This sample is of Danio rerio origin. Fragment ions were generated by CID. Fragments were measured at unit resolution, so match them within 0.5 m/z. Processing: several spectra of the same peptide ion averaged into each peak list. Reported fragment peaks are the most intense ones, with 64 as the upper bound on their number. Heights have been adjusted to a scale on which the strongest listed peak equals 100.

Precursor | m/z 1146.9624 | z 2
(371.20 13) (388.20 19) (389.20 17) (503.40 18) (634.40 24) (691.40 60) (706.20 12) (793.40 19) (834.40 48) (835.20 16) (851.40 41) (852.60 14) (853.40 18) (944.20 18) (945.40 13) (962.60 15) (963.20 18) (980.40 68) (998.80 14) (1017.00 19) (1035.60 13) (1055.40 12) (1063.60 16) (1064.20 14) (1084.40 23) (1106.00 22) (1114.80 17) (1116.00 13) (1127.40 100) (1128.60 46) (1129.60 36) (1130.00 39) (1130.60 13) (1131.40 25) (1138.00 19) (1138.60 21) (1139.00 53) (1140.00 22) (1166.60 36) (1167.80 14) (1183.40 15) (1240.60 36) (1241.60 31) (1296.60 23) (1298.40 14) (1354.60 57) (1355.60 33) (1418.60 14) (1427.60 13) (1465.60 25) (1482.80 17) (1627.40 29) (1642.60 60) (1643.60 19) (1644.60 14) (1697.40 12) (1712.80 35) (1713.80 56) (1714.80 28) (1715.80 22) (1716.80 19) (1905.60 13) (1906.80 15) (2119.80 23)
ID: MEFTAAC[Carbamidomethyl]QNIM[Oxidation]EC[Carbamidomethyl]GMDNVR (99%)
Calculated mass: 2291.9102 Da
Intensity explained: 56%
Bonds covered: 13 of 18
Order taken from the database: M1-E2, F3-A5, N17-R19
Peak annotations:
ion	m/z
y3-NH3	371.20
y3	388.20
y4	503.40
y5	634.40
y6	691.40
b7-H2O	793.40
y7-NH3	834.40
y7	851.40
y7 iso1	852.60
y8	980.40
y17++	1017.00
y9	1127.40
y9 iso1	1128.60
precursor-H2O++	1138.00
b10	1166.60
y10	1240.60
y10 iso1	1241.60
b11-NH3	1296.60
y11	1354.60
y11 iso1	1355.60
y12-NH3	1465.60
y12	1482.80
y13	1642.60
y13 iso1	1643.60
y14	1713.80
y14 iso1	1714.80